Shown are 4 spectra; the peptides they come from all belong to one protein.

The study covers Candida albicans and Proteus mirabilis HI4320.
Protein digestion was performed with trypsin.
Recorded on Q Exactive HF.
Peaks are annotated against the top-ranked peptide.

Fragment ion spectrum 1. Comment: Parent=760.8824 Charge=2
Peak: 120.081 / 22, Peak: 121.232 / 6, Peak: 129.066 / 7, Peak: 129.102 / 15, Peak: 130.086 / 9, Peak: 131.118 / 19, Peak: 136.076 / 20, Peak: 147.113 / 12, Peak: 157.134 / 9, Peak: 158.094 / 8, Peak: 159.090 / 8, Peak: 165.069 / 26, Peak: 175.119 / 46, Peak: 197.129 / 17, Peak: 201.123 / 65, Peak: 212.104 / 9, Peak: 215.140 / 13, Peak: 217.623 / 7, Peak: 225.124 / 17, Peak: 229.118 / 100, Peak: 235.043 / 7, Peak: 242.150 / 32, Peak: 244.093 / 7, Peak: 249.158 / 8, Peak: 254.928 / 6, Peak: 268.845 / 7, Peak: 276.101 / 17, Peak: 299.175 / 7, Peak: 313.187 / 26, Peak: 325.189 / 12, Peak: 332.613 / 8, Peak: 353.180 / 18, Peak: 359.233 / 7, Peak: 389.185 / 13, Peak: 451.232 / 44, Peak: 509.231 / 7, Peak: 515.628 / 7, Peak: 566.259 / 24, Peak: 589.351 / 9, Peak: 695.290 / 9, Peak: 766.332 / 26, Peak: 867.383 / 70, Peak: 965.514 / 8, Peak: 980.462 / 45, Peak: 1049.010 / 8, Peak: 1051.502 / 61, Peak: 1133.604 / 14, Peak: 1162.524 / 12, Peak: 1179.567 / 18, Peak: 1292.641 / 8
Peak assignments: 175.12 = y1 +R | 451.23 = y3 +FE | 566.26 = y4 +D | 695.29 = y5 +E | 766.33 = y6 +A | 867.38 = y7 +T | 980.46 = y8 +L | 1051.50 = y9 +A | 1179.57 = y10 +Q | 1292.64 = y11 +L | 229.12 = b2 +VE | 158.09 = y1-NH3 | 1162.52 = y10-NH3 | 201.12 = a2 | 197.13 = LT-H2O internal | 215.14 = LT internal | 242.15 = LQ internal | 313.19 = LQA internal | 120.08 = immonium F
Putative peptide: VELQALTAEDFER
Conf.: 0.99

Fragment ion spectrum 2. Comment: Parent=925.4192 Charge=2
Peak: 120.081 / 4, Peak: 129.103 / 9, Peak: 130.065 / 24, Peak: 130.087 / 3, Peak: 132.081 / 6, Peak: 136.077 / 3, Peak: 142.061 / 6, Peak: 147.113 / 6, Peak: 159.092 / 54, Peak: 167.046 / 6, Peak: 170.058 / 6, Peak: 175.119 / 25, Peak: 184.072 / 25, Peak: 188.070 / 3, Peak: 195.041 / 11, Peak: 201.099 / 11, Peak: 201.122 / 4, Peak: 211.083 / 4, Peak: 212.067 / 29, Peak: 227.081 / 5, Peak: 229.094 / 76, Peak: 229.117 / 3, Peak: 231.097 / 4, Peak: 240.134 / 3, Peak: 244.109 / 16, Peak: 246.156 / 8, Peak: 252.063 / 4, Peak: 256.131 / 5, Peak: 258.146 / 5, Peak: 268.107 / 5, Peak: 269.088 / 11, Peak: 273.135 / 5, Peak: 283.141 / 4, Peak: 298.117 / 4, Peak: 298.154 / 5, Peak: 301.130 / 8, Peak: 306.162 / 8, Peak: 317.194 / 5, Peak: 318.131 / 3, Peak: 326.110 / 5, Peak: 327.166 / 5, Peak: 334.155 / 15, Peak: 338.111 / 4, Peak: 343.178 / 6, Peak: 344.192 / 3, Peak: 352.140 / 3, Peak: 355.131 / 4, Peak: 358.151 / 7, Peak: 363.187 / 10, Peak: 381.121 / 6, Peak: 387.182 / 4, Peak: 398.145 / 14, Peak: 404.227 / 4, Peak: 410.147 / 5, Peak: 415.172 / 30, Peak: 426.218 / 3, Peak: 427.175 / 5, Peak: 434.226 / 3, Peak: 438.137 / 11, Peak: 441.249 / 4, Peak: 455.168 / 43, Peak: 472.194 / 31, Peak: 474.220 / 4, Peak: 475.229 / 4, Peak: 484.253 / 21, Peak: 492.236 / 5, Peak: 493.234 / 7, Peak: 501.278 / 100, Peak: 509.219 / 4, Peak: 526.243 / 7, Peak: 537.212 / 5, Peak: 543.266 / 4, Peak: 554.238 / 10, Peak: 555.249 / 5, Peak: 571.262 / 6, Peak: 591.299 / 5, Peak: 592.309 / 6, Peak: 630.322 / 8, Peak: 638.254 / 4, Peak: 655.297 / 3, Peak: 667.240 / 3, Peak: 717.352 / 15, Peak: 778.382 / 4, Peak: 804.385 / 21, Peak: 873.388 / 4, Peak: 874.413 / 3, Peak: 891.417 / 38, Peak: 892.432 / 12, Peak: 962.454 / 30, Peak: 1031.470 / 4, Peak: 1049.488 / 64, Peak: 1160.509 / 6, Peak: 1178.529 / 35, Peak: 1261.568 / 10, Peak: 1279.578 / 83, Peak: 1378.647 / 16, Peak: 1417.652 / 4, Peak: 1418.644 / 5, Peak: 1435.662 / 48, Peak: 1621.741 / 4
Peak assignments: 175.12 = y1 +R | 246.16 = y2 +A | 317.19 = y3 +A | 404.23 = y4 +S | 501.28 = y5 +P | 630.32 = y6 +E | 717.35 = y7 +S | 804.39 = y8 +S | 891.42 = y9 +S | 962.45 = y10 +A | 1049.49 = y11 +S | 1178.53 = y12 +E | 1279.58 = y13 +T | 1378.65 = y14 +V | 1435.66 = y15 +G | 1621.74 = y16 +W | 229.09 = b2 +NN | 415.17 = b3 +W | 472.19 = b4 +G | 571.26 = b5 +V | 484.25 = y5-NH3 | 1031.47 = y11-H2O | 1160.51 = y12-H2O | 1261.57 = y13-H2O | 1417.65 = y15-H2O | 1418.64 = y15-NH3 | 211.08 = b2-H2O | 212.07 = b2-NH3 | 398.15 = b3-NH3 | 455.17 = b4-NH3 | 554.24 = b5-NH3 | 201.10 = a2 | 387.18 = a3 | 543.27 = a5 | 201.12 = VT internal | 231.10 = TE internal | 240.13 = GVT-H2O internal | 244.11 = WG internal | 256.13 = PSA internal | 258.15 = GVT internal | 273.14 = NW-CO internal | 301.13 = NW internal | 318.13 = TES internal | 327.17 = PSAA internal | 343.18 = WGV internal | 358.15 = NWG internal | 159.09 = immonium W
Putative peptide: NNWGVTESASSSEPSAAR
Conf.: 0.99

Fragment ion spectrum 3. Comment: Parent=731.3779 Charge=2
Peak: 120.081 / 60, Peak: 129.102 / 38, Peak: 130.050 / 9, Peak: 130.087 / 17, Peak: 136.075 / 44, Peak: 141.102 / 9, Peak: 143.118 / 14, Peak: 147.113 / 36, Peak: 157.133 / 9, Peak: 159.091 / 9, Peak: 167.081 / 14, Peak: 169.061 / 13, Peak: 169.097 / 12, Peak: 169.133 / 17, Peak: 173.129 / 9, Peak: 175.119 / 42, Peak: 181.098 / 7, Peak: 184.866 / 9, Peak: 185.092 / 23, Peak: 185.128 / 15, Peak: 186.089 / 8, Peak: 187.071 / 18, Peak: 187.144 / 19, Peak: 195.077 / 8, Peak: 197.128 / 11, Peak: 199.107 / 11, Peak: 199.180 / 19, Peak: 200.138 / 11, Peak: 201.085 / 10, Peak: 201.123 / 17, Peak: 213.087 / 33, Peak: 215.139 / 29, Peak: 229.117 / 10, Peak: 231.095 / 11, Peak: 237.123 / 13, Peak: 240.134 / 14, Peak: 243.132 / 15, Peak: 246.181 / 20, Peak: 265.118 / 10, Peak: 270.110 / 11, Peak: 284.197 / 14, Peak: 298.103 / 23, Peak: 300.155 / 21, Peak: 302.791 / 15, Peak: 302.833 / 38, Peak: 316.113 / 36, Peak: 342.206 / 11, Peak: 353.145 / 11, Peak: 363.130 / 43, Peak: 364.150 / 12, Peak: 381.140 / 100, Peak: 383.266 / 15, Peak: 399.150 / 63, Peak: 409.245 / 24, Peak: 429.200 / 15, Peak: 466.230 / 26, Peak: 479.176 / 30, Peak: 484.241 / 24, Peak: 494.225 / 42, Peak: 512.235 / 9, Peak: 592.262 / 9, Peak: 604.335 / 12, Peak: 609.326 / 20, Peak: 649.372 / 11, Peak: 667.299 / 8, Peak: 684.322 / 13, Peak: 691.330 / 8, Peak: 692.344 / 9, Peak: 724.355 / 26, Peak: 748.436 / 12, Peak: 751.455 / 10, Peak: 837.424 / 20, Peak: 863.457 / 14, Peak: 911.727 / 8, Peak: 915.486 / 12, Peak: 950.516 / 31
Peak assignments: 147.11 = y1 +K | 246.18 = y2 +V | 409.25 = y3 +Y | 609.33 = y5 +AE | 724.36 = y6 +D | 950.52 = y8 +LI | 169.06 = b2 +[-17.0265]-QG | 298.10 = b3 +E | 399.15 = b4 +T | 512.24 = b5 +I | 129.10 = y1-H2O | 130.09 = y1-NH3 | 381.14 = b4-H2O | 494.23 = b5-H2O | 270.11 = a3 | 484.24 = a5 | 300.16 = IDA internal | 316.11 = DAE internal | 364.15 = AEY internal | 429.20 = IDAE internal | 479.18 = DAEY internal | 136.08 = immonium Y
Putative peptide: [-17.0265]-QGETILIDAEYVK
Conf.: 0.99

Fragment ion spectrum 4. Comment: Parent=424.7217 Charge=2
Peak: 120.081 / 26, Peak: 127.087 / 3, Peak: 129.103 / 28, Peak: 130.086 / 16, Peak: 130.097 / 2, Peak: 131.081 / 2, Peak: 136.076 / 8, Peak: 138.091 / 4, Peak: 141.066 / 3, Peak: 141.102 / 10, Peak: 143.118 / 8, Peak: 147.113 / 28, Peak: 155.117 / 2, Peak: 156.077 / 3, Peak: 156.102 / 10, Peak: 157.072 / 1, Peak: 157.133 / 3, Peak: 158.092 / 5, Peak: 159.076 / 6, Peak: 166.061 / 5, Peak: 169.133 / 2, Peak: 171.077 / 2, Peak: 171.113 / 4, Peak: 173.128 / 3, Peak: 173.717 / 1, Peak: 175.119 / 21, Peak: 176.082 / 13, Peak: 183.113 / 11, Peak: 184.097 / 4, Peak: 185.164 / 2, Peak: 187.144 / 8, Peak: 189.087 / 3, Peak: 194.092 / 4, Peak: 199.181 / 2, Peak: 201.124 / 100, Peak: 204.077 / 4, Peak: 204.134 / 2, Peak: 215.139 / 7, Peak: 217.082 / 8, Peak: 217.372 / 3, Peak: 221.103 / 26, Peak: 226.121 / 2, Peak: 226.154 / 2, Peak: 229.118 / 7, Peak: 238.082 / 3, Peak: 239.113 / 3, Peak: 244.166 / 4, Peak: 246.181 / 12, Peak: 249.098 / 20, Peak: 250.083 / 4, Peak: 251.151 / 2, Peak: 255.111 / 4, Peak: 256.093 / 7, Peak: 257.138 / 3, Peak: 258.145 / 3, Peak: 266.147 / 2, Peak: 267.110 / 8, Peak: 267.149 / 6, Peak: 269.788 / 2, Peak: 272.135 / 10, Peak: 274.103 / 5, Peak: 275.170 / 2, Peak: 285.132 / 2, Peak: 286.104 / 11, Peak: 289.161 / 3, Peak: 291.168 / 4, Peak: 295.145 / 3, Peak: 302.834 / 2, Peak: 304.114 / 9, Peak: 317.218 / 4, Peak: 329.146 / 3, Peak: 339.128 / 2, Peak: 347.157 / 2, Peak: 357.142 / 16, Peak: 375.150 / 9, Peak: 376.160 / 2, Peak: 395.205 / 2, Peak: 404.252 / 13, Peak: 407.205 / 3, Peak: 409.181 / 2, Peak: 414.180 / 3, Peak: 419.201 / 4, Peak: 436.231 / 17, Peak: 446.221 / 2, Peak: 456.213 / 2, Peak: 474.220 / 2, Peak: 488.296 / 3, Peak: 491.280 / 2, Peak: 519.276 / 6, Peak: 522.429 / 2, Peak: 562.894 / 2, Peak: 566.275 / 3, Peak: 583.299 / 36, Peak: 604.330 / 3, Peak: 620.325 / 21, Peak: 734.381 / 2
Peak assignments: 147.11 = y1 +K | 246.18 = y2 +V | 317.22 = y3 +A | 404.25 = y4 +S | 519.28 = y5 +D | 620.33 = y6 +T | 229.12 = b2 +DL | 129.10 = y1-H2O | 130.09 = y1-NH3 | 201.12 = a2 | 256.09 = DSA-H2O internal | 258.15 = SAV internal | 274.10 = DSA internal | 286.10 = TDS-H2O internal | 304.11 = TDS internal | 375.15 = TDSA internal
Putative peptide: DLTDSAVK
Conf.: 0.99

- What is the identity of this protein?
  ATP-dependent protease ATPase subunit HslU (hslU, B4F171, Proteus mirabilis).

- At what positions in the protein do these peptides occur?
  DLTDSAVK (102-109), NNWGVTESASSSEPSAAR (141-158), VELQALTAEDFER (333-345), QGETILIDAEYVK (417-429).

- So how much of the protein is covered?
  52 of the 446 residues, or 12%.